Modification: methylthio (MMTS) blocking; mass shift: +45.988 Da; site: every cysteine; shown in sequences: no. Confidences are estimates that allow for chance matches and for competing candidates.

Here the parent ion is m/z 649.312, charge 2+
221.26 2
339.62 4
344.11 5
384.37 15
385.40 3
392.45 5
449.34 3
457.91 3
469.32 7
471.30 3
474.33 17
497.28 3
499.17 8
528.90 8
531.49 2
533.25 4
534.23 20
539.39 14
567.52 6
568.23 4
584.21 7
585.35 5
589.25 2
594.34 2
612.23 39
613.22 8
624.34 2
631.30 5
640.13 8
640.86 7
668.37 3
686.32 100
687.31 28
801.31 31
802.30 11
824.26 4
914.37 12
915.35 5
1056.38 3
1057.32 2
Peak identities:
384.37,b3
385.40,b3 M+1
457.91,y8 2+
469.32,a4
474.33,y4
497.28,b4
539.39,y9 2+
584.21,a5
589.25,y5
594.34,b5-H2O
612.23,b5
613.22,b5 M+1
668.37,y6-H2O
686.32,y6
687.31,y6 M+1
801.31,y7
802.30,y7 M+1
824.26,b7
914.37,y8
915.35,y8 M+1
Top hit: YGYIDPDGNKR (0.99)
Mods: none
Bond coverage: 6 of 10
Protein: Cuticular protein (BEMITA_LOCUS6401, A0A9P0CE24)
Organism: Bemisia tabaci
Neutral mass: 1296.609 Da

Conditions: The sample was sourced from Bemisia tabaci. Sample conditions: material: whole adult insects; medium: cotton seedlings. Digestion protease: trypsin. Instrument = LTQ Orbitrap Velos. Low-resolution MS/MS; allow 0.5 m/z on fragment masses.